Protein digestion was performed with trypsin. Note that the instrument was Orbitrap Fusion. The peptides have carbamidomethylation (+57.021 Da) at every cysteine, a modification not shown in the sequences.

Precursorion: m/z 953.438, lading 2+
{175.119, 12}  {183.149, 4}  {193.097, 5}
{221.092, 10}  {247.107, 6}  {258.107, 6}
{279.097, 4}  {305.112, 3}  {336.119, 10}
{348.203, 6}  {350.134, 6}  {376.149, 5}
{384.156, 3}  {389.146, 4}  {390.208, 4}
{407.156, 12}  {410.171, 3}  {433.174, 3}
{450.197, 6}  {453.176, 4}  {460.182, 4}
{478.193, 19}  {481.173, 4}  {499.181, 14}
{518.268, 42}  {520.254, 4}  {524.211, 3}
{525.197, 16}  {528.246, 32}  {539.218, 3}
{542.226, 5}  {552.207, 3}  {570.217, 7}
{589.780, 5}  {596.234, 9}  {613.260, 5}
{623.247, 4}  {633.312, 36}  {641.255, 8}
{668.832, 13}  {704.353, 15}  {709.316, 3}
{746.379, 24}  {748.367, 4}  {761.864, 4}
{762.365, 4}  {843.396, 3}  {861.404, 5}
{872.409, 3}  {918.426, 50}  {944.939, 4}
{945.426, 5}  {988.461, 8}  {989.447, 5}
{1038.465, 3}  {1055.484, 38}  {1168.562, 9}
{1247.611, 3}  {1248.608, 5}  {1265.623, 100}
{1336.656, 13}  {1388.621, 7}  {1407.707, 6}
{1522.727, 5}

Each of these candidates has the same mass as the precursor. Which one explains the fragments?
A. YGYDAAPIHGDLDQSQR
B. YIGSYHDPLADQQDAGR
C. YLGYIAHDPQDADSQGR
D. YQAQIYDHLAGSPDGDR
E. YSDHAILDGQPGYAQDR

(A)
Number of matched b and y ions: 24 for A, 1 for B, 2 for C, 1 for D and 2 for E.

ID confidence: high
Labelled peaks: y1 at 175.119, a2 at 193.097, b2 at 221.092, int(DAA) at 258.107, int(YD) at 279.097, int(GYD) at 336.119, int(PIH) at 348.203, int(YDA) at 350.134, b3 at 384.156, y3 at 390.208, int(GYDA) at 407.156, b4-18 at 481.173, b4 at 499.181, y4 at 518.268, int(PIHGD) at 520.254, y9(2+) at 528.246, a5 at 542.226, b5-18 at 552.207, b5 at 570.217, a6 at 613.260, b6-18 at 623.247, y11(2+) at 633.312, b6 at 641.255, y12(2+) at 668.832, y13(2+) at 704.353, y6 at 746.379, y14(2+) at 761.864, y14(2+) iso1 at 762.365, y15(2+) at 843.396, y7 at 861.404, y8 at 918.426, y9-17 at 1038.465, y9 at 1055.484, y10 at 1168.562, y11-18 at 1247.611, y11 at 1265.623, y12 at 1336.656, b13 at 1388.621, y13 at 1407.707, y14 at 1522.727